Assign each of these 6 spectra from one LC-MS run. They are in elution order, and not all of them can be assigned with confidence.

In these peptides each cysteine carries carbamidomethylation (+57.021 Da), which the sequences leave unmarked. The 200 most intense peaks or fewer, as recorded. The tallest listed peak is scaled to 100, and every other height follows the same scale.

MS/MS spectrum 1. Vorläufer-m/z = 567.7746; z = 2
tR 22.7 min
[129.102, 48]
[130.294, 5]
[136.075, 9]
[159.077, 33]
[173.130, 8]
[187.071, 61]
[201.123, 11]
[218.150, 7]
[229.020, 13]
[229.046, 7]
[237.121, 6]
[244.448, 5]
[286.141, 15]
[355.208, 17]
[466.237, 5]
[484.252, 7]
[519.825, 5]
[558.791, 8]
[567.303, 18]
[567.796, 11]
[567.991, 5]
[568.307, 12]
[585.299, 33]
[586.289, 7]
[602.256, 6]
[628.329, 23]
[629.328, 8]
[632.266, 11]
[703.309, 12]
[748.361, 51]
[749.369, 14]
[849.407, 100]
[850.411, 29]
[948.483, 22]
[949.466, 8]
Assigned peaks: no ion series assigned
Potential peptides: no peptide assigned

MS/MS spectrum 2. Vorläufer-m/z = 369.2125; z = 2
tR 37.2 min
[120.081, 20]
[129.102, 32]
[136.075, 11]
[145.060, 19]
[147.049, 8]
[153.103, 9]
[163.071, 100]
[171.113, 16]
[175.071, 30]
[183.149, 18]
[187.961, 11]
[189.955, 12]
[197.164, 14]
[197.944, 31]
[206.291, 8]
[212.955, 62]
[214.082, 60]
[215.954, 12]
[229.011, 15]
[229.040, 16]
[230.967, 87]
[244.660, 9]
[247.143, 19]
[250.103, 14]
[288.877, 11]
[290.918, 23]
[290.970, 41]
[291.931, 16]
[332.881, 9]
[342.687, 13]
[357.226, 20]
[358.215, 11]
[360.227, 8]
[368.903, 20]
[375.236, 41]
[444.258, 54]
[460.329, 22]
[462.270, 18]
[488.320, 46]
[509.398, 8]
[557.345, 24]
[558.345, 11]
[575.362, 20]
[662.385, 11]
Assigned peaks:
  163.071 y2 +SG
  250.103 y3 +S
  375.236 b3 +KFV
  488.320 b4 +L
  244.660 b4^2+
  575.362 b5 +S
  662.385 b6 +S
  145.060 y2-H2O
  357.226 b3-H2O
  358.215 b3-NH3
  557.345 b5-H2O
  460.329 a4
  360.227 int FVL
  120.081 immonium F
  558.345 b5-H2O 13C
Potential peptides:
- KFVLSSG (more likely than not)

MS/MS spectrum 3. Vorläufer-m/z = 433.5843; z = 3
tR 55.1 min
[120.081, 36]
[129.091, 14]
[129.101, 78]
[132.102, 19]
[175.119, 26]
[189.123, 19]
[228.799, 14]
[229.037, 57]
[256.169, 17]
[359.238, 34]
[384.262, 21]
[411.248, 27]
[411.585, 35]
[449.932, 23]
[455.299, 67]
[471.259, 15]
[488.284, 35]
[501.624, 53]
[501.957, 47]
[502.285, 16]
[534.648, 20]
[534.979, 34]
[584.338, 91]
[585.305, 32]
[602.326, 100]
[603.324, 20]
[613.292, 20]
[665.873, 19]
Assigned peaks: no ion series assigned
Potential peptides: unassigned

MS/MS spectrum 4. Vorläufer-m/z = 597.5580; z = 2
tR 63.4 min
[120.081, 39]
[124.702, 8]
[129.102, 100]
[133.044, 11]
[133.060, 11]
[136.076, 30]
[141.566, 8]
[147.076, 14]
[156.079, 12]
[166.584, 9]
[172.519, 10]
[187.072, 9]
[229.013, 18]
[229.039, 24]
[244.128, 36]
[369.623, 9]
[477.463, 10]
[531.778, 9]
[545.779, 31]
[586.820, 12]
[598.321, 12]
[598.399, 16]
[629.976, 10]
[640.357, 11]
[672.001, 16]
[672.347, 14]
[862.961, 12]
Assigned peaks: no ion series assigned
Potential peptides: unknown

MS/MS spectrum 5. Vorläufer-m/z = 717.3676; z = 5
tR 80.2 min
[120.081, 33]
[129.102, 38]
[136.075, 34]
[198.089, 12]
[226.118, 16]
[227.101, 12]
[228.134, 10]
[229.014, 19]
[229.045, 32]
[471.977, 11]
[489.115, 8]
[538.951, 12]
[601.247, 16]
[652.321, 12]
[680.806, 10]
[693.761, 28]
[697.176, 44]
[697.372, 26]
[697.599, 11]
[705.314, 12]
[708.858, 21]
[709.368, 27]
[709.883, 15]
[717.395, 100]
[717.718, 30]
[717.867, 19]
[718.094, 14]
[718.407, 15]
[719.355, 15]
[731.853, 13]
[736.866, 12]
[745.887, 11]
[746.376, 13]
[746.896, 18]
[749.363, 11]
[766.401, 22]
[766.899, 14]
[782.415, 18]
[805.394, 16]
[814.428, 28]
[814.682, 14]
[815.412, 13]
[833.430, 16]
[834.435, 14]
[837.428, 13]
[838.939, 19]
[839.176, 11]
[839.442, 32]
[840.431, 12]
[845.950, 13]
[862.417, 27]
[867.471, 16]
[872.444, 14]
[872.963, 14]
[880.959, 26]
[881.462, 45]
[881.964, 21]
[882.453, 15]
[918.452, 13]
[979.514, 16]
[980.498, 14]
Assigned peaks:
  652.321 y11^2+
  708.858 y12^2+ +I
  862.417 y15^2+ +GSY
  719.355 b6
  979.514 b8 +LF
  766.401 b14^2+
  880.959 b17^2+ +TGA
  226.118 y2-H2O
  227.101 y2-NH3
  814.428 b7-H2O
  815.412 b7-NH3
  872.444 b17-NH3^2+
  228.134 int GAV
  120.081 immonium F
  136.075 immonium Y
  766.899 b14^2+ 13C
  881.462 b17^2+ 13C
  881.964 b17^2+ 13C2
Potential peptides:
- KPCYGILFGPKGVNTGAVGSYIYDRDPEGKVQP (about even)

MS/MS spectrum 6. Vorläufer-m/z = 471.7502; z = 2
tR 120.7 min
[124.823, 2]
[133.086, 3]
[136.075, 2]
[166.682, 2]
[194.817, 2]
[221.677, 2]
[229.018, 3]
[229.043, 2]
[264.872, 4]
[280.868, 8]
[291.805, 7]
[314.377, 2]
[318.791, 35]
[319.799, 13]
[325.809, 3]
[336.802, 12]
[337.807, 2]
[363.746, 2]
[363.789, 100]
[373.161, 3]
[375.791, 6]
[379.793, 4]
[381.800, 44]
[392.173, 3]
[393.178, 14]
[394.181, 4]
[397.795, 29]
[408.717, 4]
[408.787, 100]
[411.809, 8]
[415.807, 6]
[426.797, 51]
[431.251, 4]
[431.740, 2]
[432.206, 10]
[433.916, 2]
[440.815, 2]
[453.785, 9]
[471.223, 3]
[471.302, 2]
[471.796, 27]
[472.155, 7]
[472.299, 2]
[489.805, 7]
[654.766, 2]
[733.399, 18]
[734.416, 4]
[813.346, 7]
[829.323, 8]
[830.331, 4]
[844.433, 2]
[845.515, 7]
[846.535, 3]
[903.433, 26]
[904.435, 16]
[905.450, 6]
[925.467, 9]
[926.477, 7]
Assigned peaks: no ion series assigned
Potential peptides: not identified

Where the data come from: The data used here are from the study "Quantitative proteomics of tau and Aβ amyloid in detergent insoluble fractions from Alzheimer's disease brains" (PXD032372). The sample under study is from Homo sapiens. Sample conditions: material: frontal cortex; clinical group: Alzheimer's disease. The proteins underwent Lys-N digestion. The measurements used Orbitrap Eclipse as the mass spectrometer and HCD for fragmentation.